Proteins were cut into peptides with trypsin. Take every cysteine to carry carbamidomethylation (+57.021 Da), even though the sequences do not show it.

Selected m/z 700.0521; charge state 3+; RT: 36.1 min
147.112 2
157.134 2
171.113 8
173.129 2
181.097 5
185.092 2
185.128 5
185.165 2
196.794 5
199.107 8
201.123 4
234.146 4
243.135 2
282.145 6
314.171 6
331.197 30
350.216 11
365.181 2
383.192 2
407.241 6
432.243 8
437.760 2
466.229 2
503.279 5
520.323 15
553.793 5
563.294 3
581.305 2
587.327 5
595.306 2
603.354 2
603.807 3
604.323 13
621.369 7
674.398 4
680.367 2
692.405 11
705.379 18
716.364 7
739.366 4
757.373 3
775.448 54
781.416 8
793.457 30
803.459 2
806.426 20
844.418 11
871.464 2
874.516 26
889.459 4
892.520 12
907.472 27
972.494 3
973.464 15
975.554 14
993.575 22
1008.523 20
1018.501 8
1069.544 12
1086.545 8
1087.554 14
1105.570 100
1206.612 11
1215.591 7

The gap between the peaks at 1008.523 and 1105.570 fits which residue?
The distance between the peaks is 97.047, which fits the residue mass of proline (P), 97.053.

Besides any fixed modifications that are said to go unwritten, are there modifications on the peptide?
The answer is no.

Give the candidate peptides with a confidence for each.
VLHGITATVTPTTTTTATPSK
Est. probability: 0.99
Alternative assignments: n/a

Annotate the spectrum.
147.112 is y1, 234.146 is y2, 331.197 is y3, 432.243 is y4, 503.279 is y5, 604.323 is y6, 705.379 is y7, 806.426 is y8, 907.472 is y9, 1008.523 is y10, 1105.570 is y11, 1206.612 is y12, 603.807 is y12^2, 350.216 is b3, 407.241 is b4, 520.323 is b5, 621.369 is b6, 692.405 is b7, 793.457 is b8, 892.520 is b9, 993.575 is b10, 314.171 is y3-NH3, 243.135 is y5-H2O^2, 889.459 is y9-H2O, 1087.554 is y11-H2O, 595.306 is y12-NH3^2, 781.416 is y16-NH3^2, 603.354 is b6-H2O, 674.398 is b7-H2O, 775.448 is b8-H2O, 874.516 is b9-H2O, 437.760 is b9-H2O^2, 975.554 is b10-H2O, 587.327 is b12-H2O^2, 185.165 is a2, 171.113 is int(GI), 173.129 is int(TV-CO), 181.097 is int(TP-H2O), 185.092 is int(PS), 199.107 is int(TP), 201.123 is int(TV)